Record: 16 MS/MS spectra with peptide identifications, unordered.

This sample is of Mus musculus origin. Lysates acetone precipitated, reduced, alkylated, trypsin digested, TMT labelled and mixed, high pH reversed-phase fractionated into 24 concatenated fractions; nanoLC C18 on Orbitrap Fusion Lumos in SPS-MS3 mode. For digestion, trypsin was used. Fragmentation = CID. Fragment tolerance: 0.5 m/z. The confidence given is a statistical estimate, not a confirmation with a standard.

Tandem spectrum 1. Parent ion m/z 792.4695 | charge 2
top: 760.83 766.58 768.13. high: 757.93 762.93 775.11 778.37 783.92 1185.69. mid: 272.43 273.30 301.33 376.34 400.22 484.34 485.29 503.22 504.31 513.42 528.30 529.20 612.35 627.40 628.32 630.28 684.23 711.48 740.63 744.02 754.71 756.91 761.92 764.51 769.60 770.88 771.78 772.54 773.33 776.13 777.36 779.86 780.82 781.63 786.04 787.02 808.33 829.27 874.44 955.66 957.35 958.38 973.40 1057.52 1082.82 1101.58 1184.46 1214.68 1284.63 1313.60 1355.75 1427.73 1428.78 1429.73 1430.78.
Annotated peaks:
y4: 484.34
y9: 957.35
y12 +GAV: 1184.46
b1 +[TMT6plex]-A: 301.33
b2 +V: 400.22
b4 +GA: 528.30
b5 +V: 627.40
b6 +G: 684.23
a1: 273.30
a11: 1185.69
precursor-H2O++: 783.92
Possible identities: {"[TMT6plex]-AVGAVGTVSELVPR": "very high"}
PTMs: a TMT 6/10/11-plex tag on the N-terminus | Theoretical neutral mass: 1582.9245 Da | Mass error: -0.1 ppm | Cleavages seen: 6 of 13 | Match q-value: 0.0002

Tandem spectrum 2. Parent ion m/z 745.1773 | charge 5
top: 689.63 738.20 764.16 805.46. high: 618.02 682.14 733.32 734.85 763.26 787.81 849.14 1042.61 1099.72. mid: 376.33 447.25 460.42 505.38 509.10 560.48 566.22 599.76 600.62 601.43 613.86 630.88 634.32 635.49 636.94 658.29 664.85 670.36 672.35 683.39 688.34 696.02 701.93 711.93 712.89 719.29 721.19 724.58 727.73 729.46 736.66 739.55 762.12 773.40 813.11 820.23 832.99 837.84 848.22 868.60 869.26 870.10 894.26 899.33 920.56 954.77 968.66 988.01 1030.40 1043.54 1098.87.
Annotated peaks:
y1 +K[TMT6plex]: 376.33
y2 +E: 505.38
y3 +E: 634.32
y5++ +K[TMT6plex]Q: 560.48
y6++ +D: 618.02
y7++ +Q: 682.14
y18+++: 832.99
b10++: 711.93
b12++ +SD: 813.11
b13++ +L: 869.26
b12-H3PO4++: 764.16
y9++ or b13-H3PO4++: 820.23
b17++ or b7-NH3: 1042.61
Possible identities: {"[TMT6plex]-QGFPDRES[Phospho]PVSDLTSTGLYQDK[TMT6plex]QEEK[TMT6plex]": "high"}
PTMs: a TMT 6/10/11-plex tag on the N-terminus, phosphorylation on S8, a TMT 6/10/11-plex tag on K22 and a TMT 6/10/11-plex tag on K26 | Theoretical neutral mass: 3720.8493 Da | Mass error: +0.2 ppm | Cleavages seen: 10 of 25

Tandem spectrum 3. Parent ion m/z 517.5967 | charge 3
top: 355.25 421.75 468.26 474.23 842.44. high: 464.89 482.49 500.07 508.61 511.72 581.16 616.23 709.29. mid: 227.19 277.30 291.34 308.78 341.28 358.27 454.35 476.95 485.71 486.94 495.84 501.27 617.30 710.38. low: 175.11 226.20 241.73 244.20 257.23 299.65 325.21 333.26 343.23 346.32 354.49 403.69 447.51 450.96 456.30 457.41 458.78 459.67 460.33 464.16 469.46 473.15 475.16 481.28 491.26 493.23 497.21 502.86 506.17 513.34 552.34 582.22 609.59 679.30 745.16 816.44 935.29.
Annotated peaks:
y1 +R: 175.11
y3 +GT: 333.26
y6 +PAD: 616.23
y6++: 308.78
y8 +PE: 842.44
y8++: 421.75
y9++ +Q: 485.71
b3 +[TMT6plex]-HDV: 581.16
b3++: 291.34
b4 +Q: 709.29
b4++: 355.25
b5++ +P: 403.69
b6 +E: 935.29
b6++: 468.26
y9-H2O++: 476.95
b2-H2O: 464.16
precursor-H2O+++: 511.72
b3 isotope: 582.22
y6 isotope: 617.30
b4 isotope: 710.38
Possible identities: {"[TMT6plex]-HDVQPEPADGTR": "very high"}
PTMs: a TMT 6/10/11-plex tag on the N-terminus | Theoretical neutral mass: 1549.7688 Da | Mass error: -0.3 ppm | Cleavages seen: 6 of 11 | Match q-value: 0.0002

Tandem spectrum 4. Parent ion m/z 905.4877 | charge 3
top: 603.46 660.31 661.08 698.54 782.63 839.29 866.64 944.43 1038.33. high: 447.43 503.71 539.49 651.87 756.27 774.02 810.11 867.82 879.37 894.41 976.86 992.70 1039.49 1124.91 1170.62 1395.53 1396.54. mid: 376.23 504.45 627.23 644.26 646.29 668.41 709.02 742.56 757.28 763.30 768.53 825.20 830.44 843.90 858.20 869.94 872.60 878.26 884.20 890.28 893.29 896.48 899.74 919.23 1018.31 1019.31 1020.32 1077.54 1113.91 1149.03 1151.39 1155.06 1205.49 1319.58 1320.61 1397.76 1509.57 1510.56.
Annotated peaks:
y1 +K[TMT6plex]: 376.23
y4 +C[Carbamidomethyl]NL: 763.30
y5 +D: 878.26
y6 +C[Carbamidomethyl]: 1038.33
y7 +I: 1151.39
y9 +PF: 1395.53
y9++: 698.54
y10 +N: 1509.57
b5: 756.27
b6 +H: 893.29
b6++: 447.43
b7++ +L: 503.71
b8 +A: 1077.54
b8++: 539.49
b9 +Q: 1205.49
b10 +N: 1319.58
b10++: 660.31
b11++ +P: 709.02
b12++ +F: 782.63
b13++ +I: 839.29
b14++ +C[Carbamidomethyl]: 919.23
b15++ +D: 976.86
b17++ +C[Carbamidomethyl]N: 1113.91
y6-H2O: 1020.32
b9++ or y3: 603.46
precursor-H2O+++: 899.74
b5 isotope: 757.28
y6 isotope: 1039.49
y9 isotope: 1396.54
y10 isotope: 1510.56
Possible identities: {"[TMT6plex]-AIQTLHLAQNPFIC[Carbamidomethyl]DC[Carbamidomethyl]NLK[TMT6plex]": "very high"}
PTMs: a TMT 6/10/11-plex tag on the N-terminus, carbamidomethylation on C14, carbamidomethylation on C16 and a TMT 6/10/11-plex tag on K19 | Theoretical neutral mass: 2713.4450 Da | Mass error: -1.4 ppm | Cleavages seen: 13 of 18 | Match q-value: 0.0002

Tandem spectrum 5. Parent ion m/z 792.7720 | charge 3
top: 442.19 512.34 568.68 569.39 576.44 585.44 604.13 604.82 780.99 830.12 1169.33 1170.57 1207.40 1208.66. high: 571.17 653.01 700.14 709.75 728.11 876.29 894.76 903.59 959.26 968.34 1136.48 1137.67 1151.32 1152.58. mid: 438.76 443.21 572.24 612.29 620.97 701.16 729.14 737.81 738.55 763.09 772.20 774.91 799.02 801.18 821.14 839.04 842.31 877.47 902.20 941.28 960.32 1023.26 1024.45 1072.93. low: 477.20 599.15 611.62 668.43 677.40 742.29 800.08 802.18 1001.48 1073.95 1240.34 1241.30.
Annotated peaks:
y4: 442.19
y5 +E: 571.17
y6 +E: 700.14
y7 +T: 801.18
y8 +T: 902.20
y9 +G: 959.26
y11 +PL: 1169.33
y11++: 585.44
y12 +A: 1240.34
y12++: 620.97
y13++ +L: 677.40
b4: 763.09
b5 +L: 876.29
b5++: 438.76
b6 +F: 1023.26
b7 +L: 1136.48
b8 +A: 1207.40
b9++ +P: 653.01
b10++ +L: 709.75
b11++ +G: 737.81
b13++ +TT: 839.04
b14++ +E: 903.59
b15++ +E: 968.34
b17++ +PL: 1072.93
y9-H2O: 941.28
y12-H2O++: 611.62
y4 isotope: 443.21
y5 isotope: 572.24
y6 isotope: 701.16
y7 isotope: 802.18
b5 isotope: 877.47
y9 isotope: 960.32
b7 isotope: 1137.67
y12 isotope: 1241.30
Possible identities: {"[TMT6plex]-YEQLLFLAPLGTTEEPLGR": "very high"}
PTMs: a TMT 6/10/11-plex tag on the N-terminus | Theoretical neutral mass: 2375.2940 Da | Mass error: +0.1 ppm | Cleavages seen: 13 of 18 | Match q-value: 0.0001

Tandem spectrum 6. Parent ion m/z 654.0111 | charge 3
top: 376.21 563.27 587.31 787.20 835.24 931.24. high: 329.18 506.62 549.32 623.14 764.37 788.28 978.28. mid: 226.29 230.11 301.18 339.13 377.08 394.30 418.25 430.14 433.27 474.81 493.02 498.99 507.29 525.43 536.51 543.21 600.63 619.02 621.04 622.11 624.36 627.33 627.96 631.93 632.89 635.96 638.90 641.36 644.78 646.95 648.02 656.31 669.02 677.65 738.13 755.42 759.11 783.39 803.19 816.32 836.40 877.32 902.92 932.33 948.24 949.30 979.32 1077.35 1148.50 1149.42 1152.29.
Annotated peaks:
y1 +K[TMT6plex]: 376.21
y3 +SC[Carbamidomethyl]: 623.14
y4 +D: 738.13
y5 +P: 835.24
y5++: 418.25
y6 +L: 948.24
y6++: 474.81
y8++ +PQ: 587.31
b4: 787.20
b4++: 394.30
b6++ +PQ: 506.62
b7++ +L: 563.27
b9++ +PD: 669.02
y11-H2O++: 783.39
precursor-H2O+++: 648.02
b4 isotope: 788.28
y5 isotope: 836.40
Possible identities: {"[TMT6plex]-FC[Carbamidomethyl]IHPQLPDSC[Carbamidomethyl]K[TMT6plex]": "very high"}
PTMs: a TMT 6/10/11-plex tag on the N-terminus, carbamidomethylation on C2, carbamidomethylation on C11 and a TMT 6/10/11-plex tag on K12 | Theoretical neutral mass: 1959.0112 Da | Mass error: +0.1 ppm | Cleavages seen: 6 of 11 | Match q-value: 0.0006

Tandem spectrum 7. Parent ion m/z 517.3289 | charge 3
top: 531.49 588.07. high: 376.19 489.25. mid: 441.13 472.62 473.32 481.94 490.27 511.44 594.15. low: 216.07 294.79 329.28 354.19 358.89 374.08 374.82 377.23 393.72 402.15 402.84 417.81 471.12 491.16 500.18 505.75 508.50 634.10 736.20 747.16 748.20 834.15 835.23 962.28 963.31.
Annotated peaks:
y1 +K[TMT6plex]: 376.19
y2 +L: 489.25
y3 +V: 588.07
y3++: 294.79
y5++ +SQ: 402.15
b4: 747.16
b4++: 374.08
b5++ +S: 417.81
b6 +Q: 962.28
b6++: 481.94
b7++ +V: 531.49
b6-H2O++: 472.62
precursor-H2O+++: 511.44
y1 isotope: 377.23
y2 isotope: 490.27
Possible identities: {"[TMT6plex]-LQYLSQVLK[TMT6plex]": "very high"}
PTMs: a TMT 6/10/11-plex tag on the N-terminus and a TMT 6/10/11-plex tag on K9 | Theoretical neutral mass: 1548.9645 Da | Mass error: +0.2 ppm | Cleavages seen: 5 of 8 | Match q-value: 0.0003

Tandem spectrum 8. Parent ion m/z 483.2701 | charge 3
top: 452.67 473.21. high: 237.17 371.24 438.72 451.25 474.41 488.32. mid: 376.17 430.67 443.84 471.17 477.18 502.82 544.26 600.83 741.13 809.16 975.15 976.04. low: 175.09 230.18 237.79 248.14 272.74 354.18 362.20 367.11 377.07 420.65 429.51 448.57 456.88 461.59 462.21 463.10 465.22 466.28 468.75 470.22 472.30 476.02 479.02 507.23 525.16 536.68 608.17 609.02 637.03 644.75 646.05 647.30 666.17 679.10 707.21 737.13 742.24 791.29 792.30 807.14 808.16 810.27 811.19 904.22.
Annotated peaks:
y1 +K[TMT6plex]: 376.17
y2 +P: 473.21
y2++: 237.17
y3 +A: 544.26
y3++: 272.74
b3 +[TMT6plex]-HAS: 525.16
b5 +TD: 741.13
b5++: 371.24
b6 +Y: 904.22
b6++: 452.67
b7 +A: 975.15
b7++: 488.32
b8++ +P: 536.68
b3-H2O: 507.23
b6-H2O++: 443.84
precursor-H2O+++: 477.18
y1 isotope: 377.07
y2 isotope: 474.41
b5 isotope: 742.24
b7 isotope: 976.04
Possible identities: {"[TMT6plex]-HASTDYAPK[TMT6plex]": "very high"}
PTMs: a TMT 6/10/11-plex tag on the N-terminus and a TMT 6/10/11-plex tag on K9 | Theoretical neutral mass: 1446.7873 Da | Mass error: +0.8 ppm | Cleavages seen: 5 of 8 | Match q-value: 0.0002

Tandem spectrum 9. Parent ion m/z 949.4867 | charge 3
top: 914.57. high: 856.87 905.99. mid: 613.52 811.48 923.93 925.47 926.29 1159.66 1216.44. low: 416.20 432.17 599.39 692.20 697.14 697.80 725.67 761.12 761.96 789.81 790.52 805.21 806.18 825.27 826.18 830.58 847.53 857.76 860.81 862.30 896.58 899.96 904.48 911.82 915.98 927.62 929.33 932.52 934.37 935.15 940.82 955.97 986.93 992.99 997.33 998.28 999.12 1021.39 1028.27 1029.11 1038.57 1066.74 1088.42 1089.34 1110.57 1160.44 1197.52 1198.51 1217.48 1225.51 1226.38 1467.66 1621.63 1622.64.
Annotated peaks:
y3 +HFI: 416.20
y8: 997.33
y10++ +AE: 599.39
y16: 1621.63
y16++: 811.48
y20++: 1021.39
b4: 692.20
b5 +L: 805.21
b6 +G: 862.30
b8 +PE: 1088.42
b9 +H: 1225.51
b9++: 613.52
b12++ +PAG: 725.67
b15++ +AGA: 825.27
b16++ +A: 860.81
b17++ +E: 925.47
b21++: 1159.66
b22++ +I: 1216.44
b23+++ +H: 856.87
b24+++ +F: 905.99
b5 isotope: 806.18
b9 isotope: 1226.38
y16 isotope: 1622.64
Possible identities: {"[TMT6plex]-DYALLGPEHPAGAGAAEPQGWIHFI": "very high"}
PTMs: a TMT 6/10/11-plex tag on the N-terminus | Theoretical neutral mass: 2845.4391 Da | Mass error: -0.3 ppm | Cleavages seen: 13 of 24 | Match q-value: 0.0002

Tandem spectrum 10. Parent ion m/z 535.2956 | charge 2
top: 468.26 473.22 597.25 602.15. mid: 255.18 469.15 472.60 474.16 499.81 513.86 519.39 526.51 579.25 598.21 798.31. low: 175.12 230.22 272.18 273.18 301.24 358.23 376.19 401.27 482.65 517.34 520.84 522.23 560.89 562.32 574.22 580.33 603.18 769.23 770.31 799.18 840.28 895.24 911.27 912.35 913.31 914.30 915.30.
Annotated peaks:
y1 +R: 175.12
y2 +P: 272.18
y4 +PV: 468.26
y5 +E: 597.25
y7 +GD: 769.23
b1 +[TMT6plex]-A: 301.24
b3 +GD: 473.22
b4 +E: 602.15
b6 +PV: 798.31
y2-NH3: 255.18
y5-H2O: 579.25
a4: 574.22
a6: 770.31
y4 isotope: 469.15
b3 isotope: 474.16
y5 isotope: 598.21
b4 isotope: 603.18
b6 isotope: 799.18
Possible identities: {"[TMT6plex]-AGDEPVPR": "very high"}
PTMs: a TMT 6/10/11-plex tag on the N-terminus | Theoretical neutral mass: 1068.5767 Da | Mass error: -0.0 ppm | Cleavages seen: 5 of 7 | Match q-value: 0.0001

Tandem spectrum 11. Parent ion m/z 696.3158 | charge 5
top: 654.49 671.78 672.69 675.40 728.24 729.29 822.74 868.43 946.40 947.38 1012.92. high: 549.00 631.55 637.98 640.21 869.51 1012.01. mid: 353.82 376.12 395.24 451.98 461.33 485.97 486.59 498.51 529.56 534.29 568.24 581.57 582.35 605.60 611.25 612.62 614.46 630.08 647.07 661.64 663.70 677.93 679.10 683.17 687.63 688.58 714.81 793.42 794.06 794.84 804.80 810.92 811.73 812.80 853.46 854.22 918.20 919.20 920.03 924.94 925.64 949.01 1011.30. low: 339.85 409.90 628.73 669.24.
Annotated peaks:
y10++: 729.29
y11++ +Y: 810.92
y12++ +D: 868.43
y13++ +V: 918.20
y13+++: 612.62
y14++ +G: 946.40
y14+++: 631.55
y15++ +M: 1012.01
y19+++: 853.46
y21+++ +TI: 924.94
b4++: 353.82
b7++ +TIF: 534.29
b8++ +C[Carbamidomethyl]: 614.46
b9++ +D: 671.78
b10++ +L: 728.24
b11++ +M: 794.06
b12++ +G: 822.74
b15++ +VDY: 1011.30
y4-NH3: 568.24
Possible identities: {"[TMT6plex]-HEPLTIFC[Carbamidomethyl]DLMGVDYEEMC[Carbamidomethyl]HWLC[Carbamidomethyl]HR": "high"}
PTMs: a TMT 6/10/11-plex tag on the N-terminus, carbamidomethylation on C8, carbamidomethylation on C19 and carbamidomethylation on C23 | Theoretical neutral mass: 3476.5436 Da | Mass error: -0.3 ppm | Cleavages seen: 11 of 24 | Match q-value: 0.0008

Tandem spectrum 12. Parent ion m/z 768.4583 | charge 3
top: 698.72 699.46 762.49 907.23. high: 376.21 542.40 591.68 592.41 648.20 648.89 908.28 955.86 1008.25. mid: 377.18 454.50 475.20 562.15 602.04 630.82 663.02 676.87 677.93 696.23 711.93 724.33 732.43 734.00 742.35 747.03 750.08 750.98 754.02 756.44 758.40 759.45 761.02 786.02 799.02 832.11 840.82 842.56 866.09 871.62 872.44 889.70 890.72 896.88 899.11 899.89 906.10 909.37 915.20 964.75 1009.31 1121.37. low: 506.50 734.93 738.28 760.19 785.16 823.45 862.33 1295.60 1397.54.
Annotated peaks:
y1 +K[TMT6plex]: 376.21
y2 +V: 475.20
y3 +S: 562.15
y6 +PFT: 907.23
y6++: 454.50
y7 +T: 1008.25
y8 +L: 1121.37
y12++: 759.45
b6: 899.11
b8++ +LA: 542.40
b9++ +V: 591.68
b10 +L: 1295.60
b10++: 648.20
b11++ +T: 698.72
b12++ +P: 747.03
b14++ +FT: 871.62
b16++ +SV: 964.75
b12-H2O++: 738.28
b14-H2O++: 862.33
b15-H2O++: 906.10
precursor-H2O+++: 762.49
y1 isotope: 377.18
y6 isotope: 908.28
y7 isotope: 1009.31
Possible identities: {"[TMT6plex]-EAVQELLAVLTPFTSVK[TMT6plex]": "very high"}
PTMs: a TMT 6/10/11-plex tag on the N-terminus and a TMT 6/10/11-plex tag on K17 | Theoretical neutral mass: 2302.3554 Da | Mass error: -1.0 ppm | Cleavages seen: 10 of 16 | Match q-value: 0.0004

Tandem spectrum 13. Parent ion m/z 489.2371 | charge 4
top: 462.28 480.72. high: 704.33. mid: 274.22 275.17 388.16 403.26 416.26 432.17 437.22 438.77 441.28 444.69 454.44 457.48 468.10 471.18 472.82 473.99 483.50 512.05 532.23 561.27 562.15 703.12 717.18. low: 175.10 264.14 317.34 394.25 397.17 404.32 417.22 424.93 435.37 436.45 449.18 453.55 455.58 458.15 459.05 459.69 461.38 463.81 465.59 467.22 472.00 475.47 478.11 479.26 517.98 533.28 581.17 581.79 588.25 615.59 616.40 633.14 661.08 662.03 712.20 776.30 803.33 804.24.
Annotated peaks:
y1 +R: 175.10
y2 +V: 274.22
y3 +E: 403.26
y4 +E: 532.23
b11-H2O++: 703.12
y3 isotope: 404.32
y4 isotope: 533.28
Possible identities: {"[TMT6plex]-HAATHTPTDC[Carbamidomethyl]TEEVR": "very high"}
PTMs: a TMT 6/10/11-plex tag on the N-terminus and carbamidomethylation on C10 | Theoretical neutral mass: 1952.9213 Da | Mass error: -1.0 ppm | Cleavages seen: 4 of 14 | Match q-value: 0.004

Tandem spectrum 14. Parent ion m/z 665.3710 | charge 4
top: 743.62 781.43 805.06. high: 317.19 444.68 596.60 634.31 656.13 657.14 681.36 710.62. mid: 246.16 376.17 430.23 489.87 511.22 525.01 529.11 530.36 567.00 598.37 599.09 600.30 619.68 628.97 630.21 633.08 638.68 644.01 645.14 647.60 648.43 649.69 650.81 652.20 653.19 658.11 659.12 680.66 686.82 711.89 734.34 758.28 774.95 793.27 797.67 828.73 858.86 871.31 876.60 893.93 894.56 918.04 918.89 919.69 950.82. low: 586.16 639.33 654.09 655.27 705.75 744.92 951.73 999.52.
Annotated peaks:
y2 +AR: 246.16
y3 +A: 317.19
y4 +L: 430.23
y5 +V: 529.11
y6 +A: 600.30
y7 +G: 657.14
y8 +T: 758.28
y14++: 644.01
b4++: 444.68
b6++ +PW: 586.16
b8++ +NS: 686.82
b12++: 858.86
b13++ +A: 894.56
b14++ +L: 950.82
y5-H2O: 511.22
y7 isotope: 658.11
Possible identities: {"[TMT6plex]-GK[TMT6plex]EDPWNSISSGALTGAVLAAR": "very high"}
PTMs: a TMT 6/10/11-plex tag on the N-terminus and a TMT 6/10/11-plex tag on K2 | Theoretical neutral mass: 2657.4543 Da | Mass error: +0.2 ppm | Cleavages seen: 12 of 21 | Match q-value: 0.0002

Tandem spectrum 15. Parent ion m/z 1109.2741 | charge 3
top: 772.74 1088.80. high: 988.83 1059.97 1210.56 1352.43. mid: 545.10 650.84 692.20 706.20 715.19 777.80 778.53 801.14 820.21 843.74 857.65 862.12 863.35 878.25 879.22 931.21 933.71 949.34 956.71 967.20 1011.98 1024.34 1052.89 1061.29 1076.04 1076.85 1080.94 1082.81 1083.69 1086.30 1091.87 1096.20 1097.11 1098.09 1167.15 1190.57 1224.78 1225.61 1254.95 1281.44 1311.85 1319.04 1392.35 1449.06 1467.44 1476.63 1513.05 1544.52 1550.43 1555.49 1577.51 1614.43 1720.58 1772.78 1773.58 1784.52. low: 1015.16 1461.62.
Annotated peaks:
b11++: 777.80
b14++ +PVD: 933.71
b17++ +GVV: 1061.29
b19++ +LV: 1167.15
b20++ +D: 1224.78
y21-H2O++: 1281.44
b8-NH3: 1210.56
b19-H2O+++: 772.74
Possible identities: {"[TMT6plex]-RDFVDHIDLVDPVDGVVLVDPEYLK[TMT6plex]": "high"}
PTMs: a TMT 6/10/11-plex tag on the N-terminus and a TMT 6/10/11-plex tag on K25 | Theoretical neutral mass: 3324.8011 Da | Mass error: -0.2 ppm | Cleavages seen: 5 of 24 | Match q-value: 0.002

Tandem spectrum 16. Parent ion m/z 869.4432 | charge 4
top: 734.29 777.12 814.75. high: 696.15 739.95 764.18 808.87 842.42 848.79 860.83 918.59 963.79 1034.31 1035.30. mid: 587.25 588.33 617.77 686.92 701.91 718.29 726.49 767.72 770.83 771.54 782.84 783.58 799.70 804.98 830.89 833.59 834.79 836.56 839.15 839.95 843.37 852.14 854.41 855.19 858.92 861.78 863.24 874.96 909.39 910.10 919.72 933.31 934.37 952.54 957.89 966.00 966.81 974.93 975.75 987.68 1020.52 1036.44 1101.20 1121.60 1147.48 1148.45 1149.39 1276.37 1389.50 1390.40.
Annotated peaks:
y5: 587.25
y8 +AC[Carbamidomethyl]D: 933.31
y9 +T: 1034.31
y10 +I: 1147.48
y12 +NQ: 1389.50
y22+++: 833.59
b8++: 617.77
b11++ +SEN: 782.84
b13++ +IA: 874.96
b14++ +S: 918.59
b15++ +L: 974.93
b16+++ +H: 696.15
b17+++ +N: 734.29
b18+++ +Q: 777.12
b19+++ +I: 814.75
b15-H2O++: 966.00
y25+++ or b23+++: 963.79
y5 isotope: 588.33
y8 isotope: 934.37
y9 isotope: 1035.30
y10 isotope: 1148.45
y12 isotope: 1390.40
Possible identities: {"[TMT6plex]-SIRDYIQESENIASLHNQITAC[Carbamidomethyl]DAVLER": "very high"}
PTMs: a TMT 6/10/11-plex tag on the N-terminus and carbamidomethylation on C22 | Theoretical neutral mass: 3473.7412 Da | Mass error: +0.7 ppm | Cleavages seen: 12 of 27 | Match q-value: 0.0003